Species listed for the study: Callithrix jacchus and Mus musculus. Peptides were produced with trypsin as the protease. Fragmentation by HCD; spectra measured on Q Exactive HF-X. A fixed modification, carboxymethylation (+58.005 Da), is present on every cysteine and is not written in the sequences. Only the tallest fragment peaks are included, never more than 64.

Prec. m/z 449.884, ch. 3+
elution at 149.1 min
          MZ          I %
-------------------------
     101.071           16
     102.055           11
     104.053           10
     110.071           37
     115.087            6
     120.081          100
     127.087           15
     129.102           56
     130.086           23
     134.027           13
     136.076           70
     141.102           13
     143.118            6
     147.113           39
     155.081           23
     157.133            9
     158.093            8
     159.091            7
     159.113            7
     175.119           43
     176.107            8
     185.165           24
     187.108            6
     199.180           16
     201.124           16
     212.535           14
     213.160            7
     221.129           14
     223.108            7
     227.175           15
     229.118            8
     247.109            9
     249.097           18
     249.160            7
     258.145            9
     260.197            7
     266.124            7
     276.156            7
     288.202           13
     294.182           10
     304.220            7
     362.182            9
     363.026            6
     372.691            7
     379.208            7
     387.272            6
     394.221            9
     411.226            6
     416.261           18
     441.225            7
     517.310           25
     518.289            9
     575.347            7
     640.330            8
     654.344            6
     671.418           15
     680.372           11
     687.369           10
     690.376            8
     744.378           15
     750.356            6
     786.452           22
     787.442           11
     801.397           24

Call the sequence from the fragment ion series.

The neutral mass is 1346.630 Da for the 3+ precursor at m/z 449.884.

y series from the C-terminal end, starting value H2O + H+ (19.018):
y1 175.119: +156.101 = R
y2 288.202: +113.083 = L/I
y3 416.261: +128.059 = Q
y4 517.310: +101.049 = T
y5 680.372: +163.062 = Y
From the final y ion to the whole peptide (MH+): 667.27 = a stretch that the mass alone does not identify

b fragments, read from the N-terminus, starting with one proton (1.007):
b2 266.124: +265.117 = a mass that would fit H + Q
b3 379.208: +113.084 = L/I

Joining the ladders at b 379.208 and y 680.372: 289.06 = a mass that would fit C(+58.01) + Q

Together the steps give [265.117 Da]L[289.06 Da]YTQLR, with each open stretch written as its mass. L is written for L/I.

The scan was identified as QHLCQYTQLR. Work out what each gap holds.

265.117 Da is QH, whose residues add up to 265.117.
289.06 Da is C[+58.0055]Q, whose residues add up to 289.073.
Peptide mass: 1346.640 Da (calculated).

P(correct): 0.90
Matched peaks: 175.119 = y1 +R; 288.202 = y2 +L; 416.261 = y3 +Q; 517.310 = y4 +T; 680.372 = y5 +Y; 266.124 = b2 +QH; 379.208 = b3 +L; 158.093 = y1-NH3; 249.097 = b2-NH3; 362.182 = b3-NH3; 101.071 = a1; 110.071 = immonium H; 136.076 = immonium Y